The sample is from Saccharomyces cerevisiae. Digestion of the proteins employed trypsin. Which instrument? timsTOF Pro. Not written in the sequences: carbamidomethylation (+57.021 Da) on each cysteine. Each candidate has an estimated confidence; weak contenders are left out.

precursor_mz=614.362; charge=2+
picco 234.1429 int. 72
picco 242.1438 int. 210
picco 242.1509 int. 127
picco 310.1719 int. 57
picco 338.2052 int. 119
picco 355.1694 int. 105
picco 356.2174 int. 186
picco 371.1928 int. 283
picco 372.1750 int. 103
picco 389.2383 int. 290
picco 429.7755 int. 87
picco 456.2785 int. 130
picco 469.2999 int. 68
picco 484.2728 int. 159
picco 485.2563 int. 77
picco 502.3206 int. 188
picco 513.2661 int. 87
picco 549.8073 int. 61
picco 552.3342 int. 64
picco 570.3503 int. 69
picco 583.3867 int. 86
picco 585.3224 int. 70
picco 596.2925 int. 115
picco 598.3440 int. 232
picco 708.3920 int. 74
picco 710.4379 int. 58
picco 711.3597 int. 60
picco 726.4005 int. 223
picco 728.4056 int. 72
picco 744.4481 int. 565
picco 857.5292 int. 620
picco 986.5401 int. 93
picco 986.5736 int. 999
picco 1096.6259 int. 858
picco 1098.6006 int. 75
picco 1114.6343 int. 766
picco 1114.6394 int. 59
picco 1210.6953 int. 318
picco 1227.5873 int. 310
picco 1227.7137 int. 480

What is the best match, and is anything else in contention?
IQELELLIEK
Estimated confidence: 0.99
Not ruled out: none

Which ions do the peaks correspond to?
389.2383 (y3), 502.3206 (y4), 744.4481 (y6), 857.5292 (y7), 986.5736 (y8), 1114.6343 (y9), 242.1509 (b2), 371.1928 (b3), 484.2728 (b4), 726.4005 (b6), 1096.6259 (y9-H2O), 596.2925 (b5-NH3), 708.3920 (b6-H2O), 456.2785 (a4), 1227.7137 (precursor), 338.2052 (int. LEL-H2O), 356.2174 (int. LEL), 372.1750 (int. ELE), 469.2999 (int. LELL), 485.2563 (int. ELEL)

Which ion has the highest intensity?
The annotation at m/z 986.5736 is y8, which stands for the last 8 residues (ELELLIEK), charge 1+.

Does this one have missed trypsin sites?
No, none.